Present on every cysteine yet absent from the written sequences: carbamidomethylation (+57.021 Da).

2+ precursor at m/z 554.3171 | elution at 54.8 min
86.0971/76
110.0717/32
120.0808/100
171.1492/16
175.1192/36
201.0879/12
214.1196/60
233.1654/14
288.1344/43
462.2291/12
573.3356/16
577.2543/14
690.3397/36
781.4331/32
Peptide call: VNIAHDLLGR, probability 90%
Modified residues: none; Matched intensity: 51%; Backbone bonds with an ion: 4 of 9; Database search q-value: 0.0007; Measured neutral mass: 1106.620 Da
Annotation:
175.1192  y1
573.3356  y5
781.4331  y7
214.1196  b2
86.0971  imm L/I
110.0717  imm H

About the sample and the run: Species of origin: Microbacterium sp. LEw-1055. Sample details: strain: Viu22. The protein sample was treated with trypsin for digestion. Which instrument? Q Exactive HF.